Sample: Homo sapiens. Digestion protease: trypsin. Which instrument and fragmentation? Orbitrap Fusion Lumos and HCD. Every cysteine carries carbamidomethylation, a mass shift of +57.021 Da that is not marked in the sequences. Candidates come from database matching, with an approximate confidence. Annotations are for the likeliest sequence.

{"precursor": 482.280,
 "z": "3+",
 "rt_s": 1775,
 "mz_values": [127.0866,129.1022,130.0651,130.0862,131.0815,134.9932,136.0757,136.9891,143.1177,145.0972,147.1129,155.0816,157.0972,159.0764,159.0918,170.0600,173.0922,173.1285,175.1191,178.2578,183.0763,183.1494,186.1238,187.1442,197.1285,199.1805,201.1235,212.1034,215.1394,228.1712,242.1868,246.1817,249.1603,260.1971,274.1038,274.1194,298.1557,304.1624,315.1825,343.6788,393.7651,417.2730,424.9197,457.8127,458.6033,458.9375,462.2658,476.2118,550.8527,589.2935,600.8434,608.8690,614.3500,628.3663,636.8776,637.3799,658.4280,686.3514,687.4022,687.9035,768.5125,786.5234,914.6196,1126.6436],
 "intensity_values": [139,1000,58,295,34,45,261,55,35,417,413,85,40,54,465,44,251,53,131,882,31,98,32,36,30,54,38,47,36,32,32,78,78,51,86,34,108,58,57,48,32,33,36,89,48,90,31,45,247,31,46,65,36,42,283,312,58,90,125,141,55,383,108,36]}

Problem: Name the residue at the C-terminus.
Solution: K, that is, lysine.

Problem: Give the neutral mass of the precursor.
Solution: 1443.818 Da [(m/z − 1.00728) × 3].

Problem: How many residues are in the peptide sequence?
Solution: Its length is 13 residues.

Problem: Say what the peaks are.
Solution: 147.1129 is y1 | 246.1817 is y2 | 786.5234 is y7 | 393.7651 is y7^2 | 914.6196 is y8 | 457.8127 is y8^2 | 550.8527 is y9^2 | 636.8776 is y11^2 | 424.9197 is y11^3 | 687.4022 is y12^2 | 458.6033 is y12^3 | 173.0922 is b2 | 129.1022 is y1-18 | 130.0862 is y1-17 | 228.1712 is y2-18 | 768.5125 is y7-18 | 628.3663 is y11-17^2 | 155.0816 is b2-18 | 212.1034 is b3-18 | 145.0972 is a2 | 131.0815 is internal-TG-28 | 159.0764 is internal-TG | 173.1285 is internal-TV-28 | 186.1238 is internal-KG | 187.1442 is internal-IT-28 | 197.1285 is internal-IT-18 | 201.1235 is internal-TV | 215.1394 is internal-IT | 274.1038 is internal-TGD | 315.1825 is internal-WK | 159.0918 is imm(W) | 637.3799 is y11^2 M+1 | 687.9035 is y12^2 M+1

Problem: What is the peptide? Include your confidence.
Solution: ATGDWKGLRITVK (high, 99%)